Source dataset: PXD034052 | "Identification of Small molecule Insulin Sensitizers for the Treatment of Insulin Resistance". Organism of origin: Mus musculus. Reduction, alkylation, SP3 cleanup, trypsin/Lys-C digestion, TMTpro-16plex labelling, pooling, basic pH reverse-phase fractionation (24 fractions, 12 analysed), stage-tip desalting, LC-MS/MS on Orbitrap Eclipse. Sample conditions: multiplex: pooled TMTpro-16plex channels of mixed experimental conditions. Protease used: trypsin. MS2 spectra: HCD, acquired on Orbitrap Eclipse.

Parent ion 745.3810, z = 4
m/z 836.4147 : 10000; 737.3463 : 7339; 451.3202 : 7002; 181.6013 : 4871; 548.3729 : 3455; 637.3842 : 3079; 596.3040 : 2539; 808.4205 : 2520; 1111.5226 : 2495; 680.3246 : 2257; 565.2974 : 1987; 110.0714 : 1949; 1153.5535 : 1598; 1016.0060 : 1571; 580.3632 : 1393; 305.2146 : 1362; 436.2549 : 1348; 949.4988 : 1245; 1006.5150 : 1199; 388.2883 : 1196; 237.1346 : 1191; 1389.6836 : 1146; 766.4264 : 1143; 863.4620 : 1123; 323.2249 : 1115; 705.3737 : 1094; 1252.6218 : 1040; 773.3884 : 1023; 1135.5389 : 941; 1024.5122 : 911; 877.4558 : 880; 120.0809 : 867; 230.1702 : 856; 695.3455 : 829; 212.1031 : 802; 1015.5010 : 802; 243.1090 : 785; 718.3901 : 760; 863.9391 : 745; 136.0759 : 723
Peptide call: [+304.2071]-MEN[+0.9840]GVLGNALEGVHVEEEEGEK[+304.2071]
Confidence: almost certain, 99%
Competing matches: none in contention
Calculated monoisotopic mass: 2977.4836 Da
Mass error: +3.8 ppm
Protein: Nuclear autoantigenic sperm protein (Nasp, Q99MD9)
Position in protein: 101-122
Organism: Mus musculus
Neutral mass: 2977.495 Da
Residues whose order the peaks leave open: N8-E11, G12-V13
Annotation: 451.32 is y1 | 580.36 is y2 | 637.38 is y3 | 766.43 is y4 | 1024.51 is y6 | 1153.55 is y7 | 1252.62 is y8 | 1389.68 is y9 | 695.35 is y9(2+) | 773.39 is y11(2+) | 1015.50 is y16(2+) | 436.25 is b1 | 565.30 is b2 | 680.32 is b3 | 737.35 is b4 | 836.41 is b5 | 949.50 is b6 | 1006.52 is b7 | 863.94 is b14(2+) | 877.46 is y5-H2O | 1135.54 is y7-H2O | 808.42 is a5 | 237.13 is int VH | 243.11 is int GNA | 110.07 is imm H | 305.21 is whole tag | 1016.01 is y16(2+) isotope